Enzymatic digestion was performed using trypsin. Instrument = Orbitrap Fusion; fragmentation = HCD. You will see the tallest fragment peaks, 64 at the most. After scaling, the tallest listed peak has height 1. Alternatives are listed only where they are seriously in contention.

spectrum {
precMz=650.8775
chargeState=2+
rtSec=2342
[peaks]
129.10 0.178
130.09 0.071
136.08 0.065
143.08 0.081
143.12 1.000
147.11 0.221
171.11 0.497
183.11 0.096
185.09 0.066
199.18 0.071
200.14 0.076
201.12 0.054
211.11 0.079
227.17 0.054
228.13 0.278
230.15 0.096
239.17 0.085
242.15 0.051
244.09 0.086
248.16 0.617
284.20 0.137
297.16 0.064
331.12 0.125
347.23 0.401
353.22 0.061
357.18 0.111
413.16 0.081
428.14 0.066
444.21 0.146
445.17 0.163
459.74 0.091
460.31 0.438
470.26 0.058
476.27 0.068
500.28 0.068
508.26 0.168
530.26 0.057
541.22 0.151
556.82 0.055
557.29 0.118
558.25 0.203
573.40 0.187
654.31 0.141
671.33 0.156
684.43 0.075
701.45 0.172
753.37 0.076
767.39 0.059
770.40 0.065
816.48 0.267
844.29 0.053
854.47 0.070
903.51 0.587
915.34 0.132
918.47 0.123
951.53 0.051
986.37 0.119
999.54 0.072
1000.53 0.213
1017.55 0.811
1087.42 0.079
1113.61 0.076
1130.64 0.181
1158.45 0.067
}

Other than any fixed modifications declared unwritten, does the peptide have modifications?
None.

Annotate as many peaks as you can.
147.11 is y1 +K, 248.16 is y2 +T, 573.40 is y5 +VLL, 701.45 is y6 +Q, 816.48 is y7 +D, 903.51 is y8 +S, 1017.55 is y9 +N, 1130.64 is y10 +L, 171.11 is b2 +GL, 284.20 is b3 +L, 129.10 is y1-H2O, 130.09 is y1-NH3, 230.15 is y2-H2O, 684.43 is y6-NH3, 999.54 is y9-H2O, 1000.53 is y9-NH3, 500.28 is y9-H2O^2+, 1113.61 is y10-NH3, 556.82 is y10-H2O^2+, 143.12 is a2, 199.18 is int(LL-CO), 200.14 is int(LN-CO), 227.17 is int(LL), 228.13 is int(LN), 244.09 is int(DQ), 331.12 is int(SDQ), 445.17 is int(NSDQ)

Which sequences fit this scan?
GLLNSDQVLLTK
Confidence: 98%